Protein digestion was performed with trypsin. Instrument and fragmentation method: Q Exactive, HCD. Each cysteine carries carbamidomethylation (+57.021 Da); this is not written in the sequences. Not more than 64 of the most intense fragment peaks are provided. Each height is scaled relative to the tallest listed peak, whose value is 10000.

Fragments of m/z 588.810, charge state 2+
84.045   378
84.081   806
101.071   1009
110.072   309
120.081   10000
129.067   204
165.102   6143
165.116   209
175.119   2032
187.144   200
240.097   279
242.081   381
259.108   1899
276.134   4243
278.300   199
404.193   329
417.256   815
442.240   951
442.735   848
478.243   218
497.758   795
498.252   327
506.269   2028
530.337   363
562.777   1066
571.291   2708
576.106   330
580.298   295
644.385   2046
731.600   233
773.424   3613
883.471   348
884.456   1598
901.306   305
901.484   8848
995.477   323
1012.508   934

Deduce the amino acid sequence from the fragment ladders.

The 2+ precursor ion, m/z 588.810, has neutral mass 1175.605 Da.

y ladder from the C-terminus, baseline water + proton = 19.018:
y1 175.119: +156.101 = R
y? 417.256: +242.137 = possibly E + L/I, or K + N
y? 530.337: +113.081 = L/I
y? 644.385: +114.048 = N
y? 773.424: +129.039 = E
y? 901.484: +128.060 = Q
MH+ minus the last y ion: 275.13 = possibly F + Q, or K + M(+15.99)

Beginning at a proton (1.007), read the b ions from the N-terminus:
b2 276.134: +275.127 = possibly F + Q, or K + M(+15.99)
b3 404.193: +128.059 = Q

Combined: [275.127]QENL[242.137]R. These steps give only the mass of each gap. L is written for L/I.

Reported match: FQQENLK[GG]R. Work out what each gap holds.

FQ accounts for the 275.127 gap (calc. 275.127).
K[GG] accounts for the 242.137 gap (calc. 242.138).
Whole peptide: calculated 1175.605 Da, measured 1175.605.

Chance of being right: 99%
Interpreted peaks: 120.081: F immonium, 901.484: y6, 276.134: b2, 773.424: y5, 644.385: y4, 175.119: y1, 506.269: y7-H2O^2, 259.108: b2-NH3, 884.456: y6-NH3, 101.071: Q immonium, 442.240: y6-H2O^2, 1012.508: y7-NH3, 442.735: y6-NH3^2, 417.256: y2, 84.045: E-H2O immonium, 530.337: y3, 883.471: y6-H2O, 404.193: b3, 580.298: prec-NH3^2